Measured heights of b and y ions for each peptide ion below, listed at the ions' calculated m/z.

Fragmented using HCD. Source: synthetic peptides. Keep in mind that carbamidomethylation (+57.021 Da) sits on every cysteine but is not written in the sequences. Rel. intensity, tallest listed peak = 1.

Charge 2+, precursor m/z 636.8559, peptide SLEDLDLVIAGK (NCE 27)
147.113 | 0.03 [y1]
201.123 | 0.89 [b2]
204.134 | 0.17 [y2]
275.171 | 0.37 [y3]
330.166 | 0.14 [b3]
388.255 | 0.39 [y4]
414.763 | 0.02 [y8^2+]
445.193 | 0.18 [b4]
487.324 | 0.20 [y5]
536.798 | 0.04 [y10^2+]
558.277 | 0.06 [b5]
593.340 | 0.03 [y11^2+]
600.408 | 0.19 [y6]
673.304 | 0.05 [b6]
715.435 | 0.51 [y7]
786.388 | 0.04 [b7]
828.519 | 0.26 [y8]
885.456 | 0.04 [b8]
943.546 | 0.61 [y9]
998.540 | 0.01 [b9]
1069.578 | 0.01 [b10]
1072.589 | 1.00 [y10]
1185.672 | 0.01 [y11]

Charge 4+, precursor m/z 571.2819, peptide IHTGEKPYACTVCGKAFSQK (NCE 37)
147.113 | 0.39 [y1]
251.150 | 1.00 [b2]
275.171 | 0.13 [y2]
309.157 | 0.07 [y8^3+]
352.198 | 0.11 [b3]
362.203 | 0.20 [y3]
383.216 | 0.04 [y7^2+]
463.232 | 0.12 [y8^2+]
463.740 | 0.06 [b8^2+]
499.259 | 0.05 [b9^2+]
509.272 | 0.21 [y4]
538.262 | 0.08 [b5]
539.590 | 0.08 [y14^3+]
563.290 | 0.09 [y10^2+]
579.274 | 0.04 [b10^2+]
580.309 | 0.28 [y5]
582.289 | 0.04 [y15^3+]
643.305 | 0.06 [y11^2+]
644.310 | 0.05 [y17^3+]
666.357 | 0.04 [b6]
677.992 | 0.10 [y18^3+]
678.824 | 0.10 [y12^2+]
679.332 | 0.09 [b12^2+]
708.404 | 0.05 [y6]
760.355 | 0.11 [y13^2+]
765.425 | 0.26 [y7]
808.882 | 0.17 [y14^2+]
925.456 | 0.39 [y8]
926.473 | 0.19 [b8]
1024.524 | 0.09 [y9]
1125.572 | 0.11 [y10]
1285.603 | 0.06 [y11]
1357.657 | 0.04 [b12]

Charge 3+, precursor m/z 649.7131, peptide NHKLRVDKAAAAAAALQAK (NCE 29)
147.113 | 0.54 [y1]
218.150 | 0.41 [y2]
252.109 | 0.93 [b2]
346.208 | 0.23 [y3]
380.204 | 0.08 [b3]
432.246 | 0.39 [b7^2+]
459.293 | 0.18 [y4]
478.780 | 0.04 [y11^2+]
493.288 | 0.06 [b4]
496.293 | 0.30 [b8^2+]
530.330 | 0.23 [y5]
531.812 | 0.68 [b9^2+]
542.827 | 0.07 [y12^2+]
567.331 | 0.87 [b10^2+]
601.367 | 0.49 [y6]
602.849 | 0.79 [b11^2+]
638.368 | 1.00 [b12^2+]
672.404 | 0.81 [y7]
673.886 | 0.43 [b13^2+]
709.405 | 0.35 [b14^2+]
727.926 | 0.07 [y15^2+]
743.441 | 0.78 [y8]
744.923 | 0.60 [b15^2+]
784.468 | 0.37 [y16^2+]
801.465 | 0.29 [b16^2+]
814.478 | 0.61 [y9]
848.515 | 0.80 [y17^2+]
863.485 | 0.18 [b7]
865.495 | 0.14 [b17^2+]
885.515 | 0.45 [y10]
901.013 | 0.10 [b18^2+]
956.552 | 0.24 [y11]
1084.647 | 0.12 [y12]

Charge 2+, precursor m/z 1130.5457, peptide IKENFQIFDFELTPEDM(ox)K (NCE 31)
147.113 | 0.04 [y1]
242.186 | 0.13 [b2]
294.148 | 0.32 [y2]
371.229 | 0.12 [b3]
409.175 | 0.14 [y3]
485.272 | 0.05 [b4]
538.218 | 0.04 [y4]
632.340 | 0.09 [b5]
635.271 | 1.00 [y5]
736.318 | 0.23 [y6]
760.399 | 0.14 [b6]
849.402 | 0.10 [y7]
873.483 | 0.14 [b7]
978.445 | 0.07 [y8]
1020.551 | 0.07 [b8]
1074.004 | 0.03 [y17^2+]
1125.513 | 0.10 [y9]
1135.578 | 0.10 [b9]
1240.540 | 0.09 [y10]
1387.609 | 0.18 [y11]
1411.689 | 0.07 [b11]
1500.693 | 0.07 [y12]
1524.773 | 0.07 [b12]
1625.821 | 0.13 [b13]
1628.751 | 0.04 [y13]
1775.820 | 0.03 [y14]
1851.916 | 0.01 [b15]
1889.863 | 0.02 [y15]
1966.943 | 0.01 [b16]

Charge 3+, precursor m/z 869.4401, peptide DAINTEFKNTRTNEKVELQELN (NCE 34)
133.061 | 1.00 [y1]
187.071 | 0.68 [b2]
246.145 | 0.44 [y2]
300.155 | 0.44 [b3]
375.187 | 0.09 [y3]
414.198 | 0.12 [b4]
503.246 | 0.04 [y4]
515.246 | 0.10 [b5]
616.330 | 0.03 [y5]
644.289 | 0.05 [b6]
645.826 | 0.02 [b11^2+]
745.373 | 0.03 [y6]
753.371 | 0.02 [b13^2+]
787.413 | 0.03 [y13^2+]
791.357 | 0.05 [b7]
817.892 | 0.17 [b14^2+]
844.434 | 0.08 [y14^2+]
844.441 | 0.08 [y7]
881.940 | 0.12 [b15^2+]
908.482 | 0.04 [y15^2+]
931.474 | 0.10 [b16^2+]
982.016 | 0.05 [y16^2+]
995.995 | 0.15 [b17^2+]
1052.537 | 0.12 [b18^2+]
1097.061 | 0.04 [y18^2+]
1116.566 | 0.07 [b19^2+]
1154.082 | 0.07 [y19^2+]
1181.088 | 0.06 [b20^2+]

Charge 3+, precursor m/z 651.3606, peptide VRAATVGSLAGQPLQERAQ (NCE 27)
147.076 | 0.03 [y1]
218.114 | 0.02 [y2]
299.687 | 0.02 [b6^2+]
316.162 | 0.01 [y5^2+]
327.214 | 0.01 [b3]
328.198 | 0.04 [b7^2+]
371.714 | 0.09 [b8^2+]
372.704 | 0.01 [y6^2+]
374.215 | 0.04 [y3]
398.251 | 0.02 [b4]
421.230 | 0.45 [y7^2+]
428.256 | 0.16 [b9^2+]
463.775 | 0.18 [b10^2+]
485.259 | 0.02 [y8^2+]
492.285 | 0.05 [b11^2+]
499.299 | 0.05 [b5]
503.257 | 0.09 [y4]
513.770 | 0.01 [y9^2+]
549.289 | 0.01 [y10^2+]
556.315 | 0.02 [b12^2+]
598.367 | 0.08 [b6]
604.841 | 0.02 [b13^2+]
605.831 | 0.01 [y11^2+]
631.316 | 0.14 [y5]
655.389 | 0.06 [b7]
661.383 | 0.01 [b14^2+]
725.412 | 0.05 [b15^2+]
727.392 | 0.01 [y14^2+]
742.421 | 0.26 [b8]
744.400 | 0.08 [y6]
789.934 | 0.01 [b16^2+]
841.453 | 1.00 [y7]
855.505 | 0.23 [b9]
867.984 | 0.03 [b17^2+]
903.503 | 0.03 [b18^2+]
926.542 | 0.12 [b10]
969.511 | 0.05 [y8]
983.563 | 0.09 [b11]
1026.533 | 0.23 [y9]
1097.570 | 0.09 [y10]
1111.622 | 0.21 [b12]
1210.654 | 0.01 [y11]

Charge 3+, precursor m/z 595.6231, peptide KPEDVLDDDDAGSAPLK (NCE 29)
147.113 | 0.07 [y1]
226.155 | 0.04 [b2]
260.197 | 0.03 [y2]
322.192 | 0.03 [y7^2+]
355.198 | 0.04 [b3]
357.250 | 0.42 [y3]
379.706 | 0.01 [y8^2+]
399.206 | 0.03 [b7^2+]
428.287 | 0.13 [y4]
456.719 | 0.03 [b8^2+]
470.225 | 0.08 [b4]
514.233 | 0.05 [b9^2+]
515.319 | 0.15 [y5]
569.293 | 0.55 [b5]
571.746 | 0.09 [b10^2+]
572.340 | 1.00 [y6]
643.377 | 0.39 [y7]
682.377 | 0.43 [b6]
758.404 | 0.26 [y8]
797.404 | 0.24 [b7]
873.431 | 0.08 [y9]
912.431 | 0.12 [b8]
988.458 | 0.06 [y10]
1027.458 | 0.12 [b9]
1103.485 | 0.07 [y11]
1142.485 | 0.27 [b10]
1270.543 | 0.01 [b12]

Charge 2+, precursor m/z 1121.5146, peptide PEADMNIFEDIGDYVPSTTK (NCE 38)
147.113 | 0.09 [y1]
227.103 | 0.32 [b2]
248.160 | 0.08 [y2]
298.140 | 0.16 [b3]
349.208 | 0.13 [y3]
413.167 | 0.45 [b4]
436.240 | 0.08 [y4]
533.293 | 1.00 [y5]
544.207 | 0.08 [b5]
632.361 | 0.08 [y6]
658.250 | 0.12 [b6]
771.334 | 0.11 [b7]
795.425 | 0.06 [y7]
967.473 | 0.04 [y9]

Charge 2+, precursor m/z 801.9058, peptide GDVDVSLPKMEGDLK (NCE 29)
147.113 | 0.14 [y1]
173.056 | 0.04 [b2]
260.197 | 0.38 [y2]
272.124 | 0.11 [b3]
387.151 | 0.41 [b4]
432.245 | 0.09 [y4]
459.242 | 0.05 [y8^2+]
486.219 | 0.16 [b5]
515.784 | 0.01 [y9^2+]
559.300 | 0.08 [y10^2+]
561.288 | 0.05 [y5]
573.251 | 0.10 [b6]
608.834 | 0.18 [y11^2+]
666.347 | 0.15 [y12^2+]
686.336 | 0.08 [b7]
692.328 | 0.09 [y6]
715.882 | 0.20 [y13^2+]
820.423 | 0.03 [y7]
917.476 | 1.00 [y8]
1030.560 | 0.19 [y9]
1042.524 | 0.01 [b10]
1117.592 | 0.52 [y10]
1171.566 | 0.04 [b11]
1216.661 | 0.09 [y11]
1331.688 | 0.11 [y12]
1343.615 | 0.20 [b13]
1456.699 | 0.02 [b14]

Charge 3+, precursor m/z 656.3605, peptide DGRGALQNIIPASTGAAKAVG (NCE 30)
175.108 | 0.06 [y2]
246.145 | 0.01 [y3]
285.653 | 0.02 [b6^2+]
329.157 | 0.01 [b3]
349.683 | 0.13 [b7^2+]
374.240 | 0.07 [y4]
406.704 | 0.80 [b8^2+]
445.277 | 0.06 [y5]
457.215 | 0.04 [b5]
463.246 | 0.52 [b9^2+]
465.256 | 0.54 [y11^2+]
516.314 | 0.02 [y6]
519.788 | 0.04 [b10^2+]
521.798 | 0.05 [y12^2+]
568.315 | 0.01 [b11^2+]
570.299 | 0.10 [b6]
573.336 | 0.11 [y7]
647.349 | 0.01 [b13^2+]
674.383 | 0.06 [y8]
698.358 | 0.20 [b7]
726.384 | 0.01 [b15^2+]
761.415 | 0.13 [y9]
812.401 | 0.87 [b8]
832.452 | 0.08 [y10]
896.987 | 0.05 [b19^2+]
925.485 | 0.68 [b9]
929.505 | 1.00 [y11]
1038.569 | 0.44 [b10]
1042.589 | 0.07 [y12]
1155.673 | 0.01 [y13]

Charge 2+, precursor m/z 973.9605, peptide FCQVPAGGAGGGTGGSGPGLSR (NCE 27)
175.119 | 0.02 [y1]
262.151 | 0.04 [y2]
308.106 | 0.25 [b2]
436.165 | 0.61 [b3]
529.309 | 0.04 [y5]
535.233 | 0.33 [b4]
586.331 | 0.04 [y6]
622.803 | 0.01 [y16^2+]
632.286 | 0.01 [b5]
658.321 | 0.01 [y17^2+]
673.363 | 0.02 [y7]
703.323 | 0.02 [b6]
706.847 | 0.35 [y18^2+]
730.384 | 0.02 [y8]
756.382 | 0.05 [y19^2+]
760.345 | 0.02 [b7]
787.406 | 0.03 [y9]
817.366 | 0.01 [b8]
820.411 | 0.01 [y20^2+]
888.403 | 0.04 [b9]
945.475 | 0.03 [y11]
1002.496 | 0.04 [y12]
1059.518 | 0.10 [y13]
1130.555 | 0.03 [y14]
1187.576 | 0.05 [y15]
1244.598 | 0.09 [y16]
1315.635 | 0.03 [y17]
1361.590 | 0.01 [b16]
1412.688 | 1.00 [y18]
1511.756 | 0.05 [y19]
1639.815 | 0.01 [y20]

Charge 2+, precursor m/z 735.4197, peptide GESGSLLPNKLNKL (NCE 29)
132.102 | 0.01 [y1]
187.071 | 0.16 [b2]
260.197 | 0.16 [y2]
274.103 | 0.06 [b3]
331.125 | 0.03 [b4]
374.240 | 0.11 [y3]
413.761 | 0.04 [y7^2+]
418.157 | 0.08 [b5]
470.303 | 0.04 [y8^2+]
487.324 | 0.06 [y4]
526.845 | 0.01 [y9^2+]
531.241 | 0.17 [b6]
570.361 | 0.04 [y10^2+]
598.872 | 0.07 [y11^2+]
615.419 | 0.05 [y5]
642.388 | 0.20 [y12^2+]
644.325 | 0.14 [b7]
669.872 | 0.03 [b13^2+]
706.909 | 0.02 [y13^2+]
729.462 | 0.03 [y6]
741.378 | 0.01 [b8]
826.515 | 1.00 [y7]
855.421 | 0.01 [b9]
939.599 | 0.25 [y8]
983.516 | 0.01 [b10]
1052.683 | 0.07 [y9]
1096.600 | 0.06 [b11]
1139.715 | 0.04 [y10]
1196.736 | 0.04 [y11]
1210.643 | 0.08 [b12]
1283.768 | 0.04 [y12]

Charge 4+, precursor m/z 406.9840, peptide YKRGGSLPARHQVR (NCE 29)
175.119 | 0.04 [y1]
224.637 | 0.01 [b3^2+]
253.148 | 0.01 [b4^2+]
270.156 | 0.01 [y4^2+]
274.187 | 0.01 [y2]
281.658 | 0.01 [b5^2+]
288.503 | 0.18 [y7^3+]
292.166 | 0.01 [b2]
325.174 | 0.02 [b6^2+]
326.198 | 0.01 [y8^3+]
348.207 | 0.01 [y5^2+]
362.877 | 0.01 [b10^3+]
381.716 | 0.10 [b7^2+]
383.725 | 0.06 [y6^2+]
402.246 | 0.02 [y3]
408.563 | 0.01 [b11^3+]
430.243 | 0.01 [b8^2+]
432.252 | 1.00 [y7^2+]
445.257 | 0.13 [y12^3+]
448.267 | 0.01 [b3]
451.250 | 0.01 [b12^3+]
484.272 | 0.01 [b13^3+]
487.955 | 0.49 [y13^3+]
488.794 | 0.03 [y8^2+]
532.310 | 0.02 [y9^2+]
539.305 | 0.03 [y4]
543.812 | 0.01 [b10^2+]
560.820 | 0.01 [y10^2+]
562.310 | 0.01 [b5]
589.331 | 0.02 [y11^2+]
612.341 | 0.01 [b11^2+]
649.342 | 0.03 [b6]
676.371 | 0.01 [b12^2+]
762.426 | 0.02 [b7]

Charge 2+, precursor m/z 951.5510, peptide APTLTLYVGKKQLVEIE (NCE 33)
148.060 | 0.37 [y1]
169.097 | 0.53 [b2]
261.145 | 0.39 [y2]
270.145 | 1.00 [b3]
383.229 | 0.44 [b4]
484.277 | 0.58 [b5]
597.361 | 0.39 [b6]
650.885 | 0.17 [b12^2+]
707.427 | 0.15 [b13^2+]
756.961 | 0.31 [b14^2+]
760.424 | 0.38 [b7]
760.440 | 0.38 [y13^2+]
816.982 | 0.12 [y14^2+]
821.482 | 0.56 [b15^2+]
858.493 | 0.18 [y7]
859.492 | 0.29 [b8]
878.024 | 0.21 [b16^2+]
1043.609 | 0.56 [y9]
1044.609 | 0.17 [b10]
1142.678 | 0.37 [y10]
1172.704 | 0.10 [b11]
1300.762 | 0.17 [b12]
1305.741 | 0.42 [y11]
1413.846 | 0.14 [b13]
1418.825 | 0.23 [y12]
1512.915 | 0.09 [b14]
1519.873 | 0.22 [y13]